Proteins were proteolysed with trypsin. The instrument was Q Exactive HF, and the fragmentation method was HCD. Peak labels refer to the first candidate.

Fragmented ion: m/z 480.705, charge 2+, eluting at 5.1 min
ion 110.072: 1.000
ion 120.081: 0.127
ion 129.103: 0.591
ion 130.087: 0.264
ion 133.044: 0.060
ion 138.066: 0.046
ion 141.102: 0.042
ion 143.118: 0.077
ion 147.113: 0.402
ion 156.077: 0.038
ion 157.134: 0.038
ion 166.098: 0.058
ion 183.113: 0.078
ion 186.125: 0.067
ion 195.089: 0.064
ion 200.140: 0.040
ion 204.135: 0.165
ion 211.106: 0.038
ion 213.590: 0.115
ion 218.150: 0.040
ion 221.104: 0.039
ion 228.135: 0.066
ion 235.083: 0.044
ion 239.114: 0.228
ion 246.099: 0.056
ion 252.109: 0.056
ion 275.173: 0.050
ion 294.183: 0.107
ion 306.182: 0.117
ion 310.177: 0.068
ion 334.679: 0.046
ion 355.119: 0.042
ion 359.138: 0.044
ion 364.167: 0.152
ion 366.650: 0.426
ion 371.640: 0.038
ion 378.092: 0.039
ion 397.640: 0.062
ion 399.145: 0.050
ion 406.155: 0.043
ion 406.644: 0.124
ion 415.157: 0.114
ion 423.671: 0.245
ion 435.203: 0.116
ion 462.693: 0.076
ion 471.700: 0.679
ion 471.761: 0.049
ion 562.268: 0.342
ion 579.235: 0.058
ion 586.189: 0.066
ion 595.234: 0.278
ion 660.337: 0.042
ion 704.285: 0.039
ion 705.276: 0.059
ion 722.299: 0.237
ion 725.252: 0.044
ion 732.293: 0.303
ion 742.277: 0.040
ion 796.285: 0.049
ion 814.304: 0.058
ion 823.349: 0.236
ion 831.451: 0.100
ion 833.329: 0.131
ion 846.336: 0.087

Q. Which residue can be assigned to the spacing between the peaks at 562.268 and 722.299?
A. A gap of 160.031 fits cysteine (C) with carbamidomethylation, residue mass 160.031.

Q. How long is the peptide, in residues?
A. Residues: 8.

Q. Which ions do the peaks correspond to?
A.
| m/z | ion |
|---|---|
| 147.113 | y1 |
| 204.135 | y2 |
| 364.167 | y3 |
| 562.268 | y5 |
| 722.299 | y6 |
| 823.349 | y7 |
| 239.114 | b2 |
| 399.145 | b3 |
| 814.304 | b7 |
| 129.103 | y1-H2O |
| 130.087 | y1-NH3 |
| 186.125 | y2-H2O |
| 704.285 | y6-H2O |
| 705.276 | y6-NH3 |
| 221.104 | b2-H2O |
| 579.235 | b5-H2O |
| 796.285 | b7-H2O |
| 471.700 | precursor-H2O²⁺ |
| 359.138 | internal-TC(+57.02)P |
| 110.072 | imm. H |
| 133.044 | imm. C(cam) |

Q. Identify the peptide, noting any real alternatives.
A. HTC(+57.02)PTC(+57.02)GK
Certainty: high
Alternative assignments: none

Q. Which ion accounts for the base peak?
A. Peak at m/z 110.072, assigned imm. H: the immonium ion of histidine.